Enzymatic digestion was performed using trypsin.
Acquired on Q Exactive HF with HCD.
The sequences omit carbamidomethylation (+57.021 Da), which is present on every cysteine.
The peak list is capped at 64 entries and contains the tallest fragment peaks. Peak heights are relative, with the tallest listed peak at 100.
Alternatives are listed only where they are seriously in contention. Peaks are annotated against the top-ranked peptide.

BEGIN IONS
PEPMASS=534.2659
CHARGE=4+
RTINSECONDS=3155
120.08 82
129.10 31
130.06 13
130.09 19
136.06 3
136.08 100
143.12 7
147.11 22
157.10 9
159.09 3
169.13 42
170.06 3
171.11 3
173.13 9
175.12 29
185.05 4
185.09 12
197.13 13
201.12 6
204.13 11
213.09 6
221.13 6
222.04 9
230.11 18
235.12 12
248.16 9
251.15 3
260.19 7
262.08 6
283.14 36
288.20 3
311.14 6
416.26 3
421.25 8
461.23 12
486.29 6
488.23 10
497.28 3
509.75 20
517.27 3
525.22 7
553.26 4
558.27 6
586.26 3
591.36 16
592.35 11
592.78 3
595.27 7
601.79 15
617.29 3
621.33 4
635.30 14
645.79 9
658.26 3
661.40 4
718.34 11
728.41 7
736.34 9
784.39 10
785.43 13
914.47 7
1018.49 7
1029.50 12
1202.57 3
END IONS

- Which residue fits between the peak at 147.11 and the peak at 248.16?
  The match is threonine (T): gap 101.05, residue mass 101.05.

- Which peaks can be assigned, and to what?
  147.11 y1 +K | 248.16 y2 +T | 621.33 y5 +MEI | 784.39 y6 +Y | 461.23 y7²⁺ +H | 1018.49 y8 +P | 509.75 y8²⁺ | 553.26 y9²⁺ +S | 1202.57 y10 +P | 601.79 y10²⁺ | 488.23 b4 | 635.30 b5 +F | 736.34 b6 +T | 129.10 y1-H2O | 130.09 y1-NH3 | 592.78 y10-H2O²⁺ | 185.09 b3-H2O²⁺ | 617.29 b5-H2O | 718.34 b6-H2O | 914.47 b8-H2O | 169.13 internal PV-CO | 197.13 internal PV | 235.12 internal PH | 120.08 F immonium | 136.08 Y immonium

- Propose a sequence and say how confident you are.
  KEETFTPVPSPHYMEITK
Match confidence: very high

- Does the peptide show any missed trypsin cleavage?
  Number missed: 1, directly after K1.

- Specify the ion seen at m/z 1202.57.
  m/z 1202.57 corresponds to y10, i.e. the last 10 residues (PSPHYMEITK), charge 1+.